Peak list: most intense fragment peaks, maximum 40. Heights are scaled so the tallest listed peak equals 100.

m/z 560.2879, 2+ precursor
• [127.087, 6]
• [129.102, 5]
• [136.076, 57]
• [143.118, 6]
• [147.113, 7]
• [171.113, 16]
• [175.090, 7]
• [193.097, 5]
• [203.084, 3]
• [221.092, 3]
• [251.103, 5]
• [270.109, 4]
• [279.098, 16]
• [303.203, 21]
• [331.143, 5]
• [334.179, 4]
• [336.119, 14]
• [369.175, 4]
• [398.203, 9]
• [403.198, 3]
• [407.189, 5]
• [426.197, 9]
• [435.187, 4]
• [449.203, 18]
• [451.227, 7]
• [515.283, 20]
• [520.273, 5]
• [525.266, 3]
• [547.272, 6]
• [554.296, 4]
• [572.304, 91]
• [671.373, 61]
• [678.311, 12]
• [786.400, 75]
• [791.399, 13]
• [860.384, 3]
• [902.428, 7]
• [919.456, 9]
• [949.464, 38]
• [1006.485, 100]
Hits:
1. LGYDVGPDGVK: 99%
Modifications: none
Share of listed intensity explained: 84%
Bonds covered: 8 of 10
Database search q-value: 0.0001
Species: Trichoplusia ni
Observed mass: 1118.561 Da
Stretches of unproven order: P7-D8, G9-V10
Marked peaks: 1006.485 [y_10] | 572.304 [y_6] | 786.400 [y_8] | 671.373 [y_7] | 136.076 [imm(Y)] | 949.464 [y_9] | 303.203 [y_3] | 515.283 [y_5] | 449.203 [b_4] | 279.098 [YD internal] | 171.113 [b_2] | 336.119 [GYD internal] | 147.113 [y_1] | 143.118 [a_2] | 193.097 [GY-CO internal] | 251.103 [YD-CO internal] | 129.102 [y_1-H2O] | 554.296 [y_6-H2O] | 334.179 [b_3] | 270.109 [GPD internal] | 369.175 [DVGP internal] | 435.187 [GYDV internal] | 221.092 [GY internal]

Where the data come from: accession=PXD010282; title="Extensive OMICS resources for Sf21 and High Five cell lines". Species listed for the study: Spodoptera frugiperda and Trichoplusia ni. Digestion was done with trypsin. Peaks come from MaxQuant's processed lists, in which most multiply charged fragments are given as 1+.